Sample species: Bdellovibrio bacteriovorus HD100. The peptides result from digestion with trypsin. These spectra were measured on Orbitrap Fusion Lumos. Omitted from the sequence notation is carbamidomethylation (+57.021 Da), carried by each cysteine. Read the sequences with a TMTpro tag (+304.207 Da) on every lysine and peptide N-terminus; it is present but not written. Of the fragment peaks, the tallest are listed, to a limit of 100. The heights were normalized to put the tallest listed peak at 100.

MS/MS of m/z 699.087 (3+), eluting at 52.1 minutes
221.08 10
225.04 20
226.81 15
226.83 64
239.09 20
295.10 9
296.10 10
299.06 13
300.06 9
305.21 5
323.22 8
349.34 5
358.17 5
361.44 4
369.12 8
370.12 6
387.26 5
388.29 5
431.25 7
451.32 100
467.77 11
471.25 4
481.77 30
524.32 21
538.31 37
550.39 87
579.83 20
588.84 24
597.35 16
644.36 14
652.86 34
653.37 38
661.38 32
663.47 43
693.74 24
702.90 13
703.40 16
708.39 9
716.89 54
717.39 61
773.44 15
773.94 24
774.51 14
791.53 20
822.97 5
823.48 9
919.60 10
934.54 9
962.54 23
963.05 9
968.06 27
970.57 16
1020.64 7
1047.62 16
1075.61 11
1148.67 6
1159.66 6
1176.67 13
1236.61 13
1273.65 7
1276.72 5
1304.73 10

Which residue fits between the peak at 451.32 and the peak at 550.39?
Gap: 99.07 | Match: valine (V) | Residue mass: 99.07

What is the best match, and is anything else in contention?
RAQGGSTITQQLVK, probability 99%

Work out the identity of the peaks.
451.32 (y1), 550.39 (y2), 717.39 (b11++ 13C), 716.89 (b11++), 663.47 (y3), 653.37 (b10++ 13C), 538.31 (b8++), 652.86 (b10++), 481.77 (b7++), 588.84 (b9++), 773.94 (y12-NH3++), 962.54 (b7), 791.53 (y4), 579.83 (b9-H2O++), 1047.62 (a8), 773.44 (b12++), 774.51 (y4-NH3), 1176.67 (b9), 1075.61 (b8), 1304.73 (b10), 919.60 (y5), 823.48 (b13++ 13C), 708.39 (b11-NH3++), 934.54 (a7), 1020.64 (y6), 431.25 (b6++), 1148.67 (a9), 358.17 (internal-TQQ), 822.97 (b13++), 305.21 (whole tag), 471.25 (internal-ITQQ)

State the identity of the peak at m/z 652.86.
m/z 652.86 corresponds to b10++, i.e. the first 10 residues (RAQGGSTITQ), charge 2+.